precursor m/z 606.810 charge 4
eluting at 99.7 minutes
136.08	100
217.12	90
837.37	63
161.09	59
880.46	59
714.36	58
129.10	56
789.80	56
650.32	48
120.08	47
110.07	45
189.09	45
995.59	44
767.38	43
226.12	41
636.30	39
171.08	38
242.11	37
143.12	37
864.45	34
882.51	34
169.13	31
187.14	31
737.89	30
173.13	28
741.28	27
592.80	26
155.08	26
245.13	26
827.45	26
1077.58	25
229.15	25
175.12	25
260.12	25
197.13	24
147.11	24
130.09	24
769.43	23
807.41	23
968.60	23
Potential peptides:
1. AVEH(+57.02)LDDLPGALSELSDLHAHK (15%)
2. (+57.02)-AVEHLDDLPGALSELSDLHAHK (10%)
3. AVEHLDD(+57.02)LPGALSELSDLHAHK (5%)
Measured neutral mass: 2423.211 Da
Annotated peaks (first sequence):
147.11 y1 +K
807.41 y7
737.89 y14 2+
837.37 b7
714.36 b20 3+
129.10 y1-H2O
130.09 y1-NH3
143.12 a2
110.07 imm H

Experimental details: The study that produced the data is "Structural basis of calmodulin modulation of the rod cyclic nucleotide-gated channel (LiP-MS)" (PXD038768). Sampled organism(s): Bos taurus. The protein sample was treated with trypsin for digestion. Tandem mass spectra were obtained on Orbitrap Exploris 480 by means of HCD fragmentation.